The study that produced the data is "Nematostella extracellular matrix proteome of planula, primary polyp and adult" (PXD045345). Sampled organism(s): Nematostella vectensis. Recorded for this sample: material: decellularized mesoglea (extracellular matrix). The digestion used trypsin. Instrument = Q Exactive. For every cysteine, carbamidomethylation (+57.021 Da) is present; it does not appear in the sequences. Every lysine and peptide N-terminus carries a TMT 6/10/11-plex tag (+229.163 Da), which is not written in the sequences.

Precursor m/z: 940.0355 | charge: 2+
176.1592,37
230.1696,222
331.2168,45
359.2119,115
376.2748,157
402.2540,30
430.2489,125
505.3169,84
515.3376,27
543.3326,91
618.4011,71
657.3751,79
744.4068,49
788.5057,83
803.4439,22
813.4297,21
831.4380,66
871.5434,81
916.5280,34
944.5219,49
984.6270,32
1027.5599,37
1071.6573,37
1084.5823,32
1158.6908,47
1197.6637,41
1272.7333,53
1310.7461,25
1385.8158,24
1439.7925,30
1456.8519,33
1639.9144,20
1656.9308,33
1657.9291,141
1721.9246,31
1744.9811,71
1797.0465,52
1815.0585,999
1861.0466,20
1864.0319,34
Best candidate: EALNSSLM[Oxidation]GLLEK
Assignment confidence: very strong
Elemental formula: C76[13C]8H145N17[15N]2O26S
Monoisotopic mass: 1878.0538 Da
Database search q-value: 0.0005
Identified fragments:
176.1592,37 [?]
230.1696,222 [whole tag]
331.2168,45 [a1]
359.2119,115 [b1]
376.2748,157 [y1]
402.2540,30 [a2]
430.2489,125 [b2]
505.3169,84 [y2]
515.3376,27 [a3]
543.3326,91 [b3]
618.4011,71 [y3]
657.3751,79 [b4]
744.4068,49 [b5]
788.5057,83 [y5]
803.4439,22 [a6]
813.4297,21 [b6-H2O]
831.4380,66 [b6]
871.5434,81 [y6-CH4SO]
916.5280,34 [a7]
944.5219,49 [b7]
984.6270,32 [y7-CH4SO]
1027.5599,37 [b8-CH4SO]
1071.6573,37 [y8-CH4SO]
1084.5823,32 [b9-CH4SO]
1158.6908,47 [y9-CH4SO]
1197.6637,41 [b10-CH4SO]
1272.7333,53 [y10-CH4SO]
1310.7461,25 [b11-CH4SO]
1385.8158,24 [y11-CH4SO]
1439.7925,30 [b12-CH4SO]
1456.8519,33 [y12-CH4SO]
1639.9144,20 [?]
1656.9308,33 [?]
1657.9291,141 [?]
1721.9246,31 [?]
1744.9811,71 [?]
1797.0465,52 [?]
1815.0585,999 [?]
1861.0466,20 [?]
1864.0319,34 [?]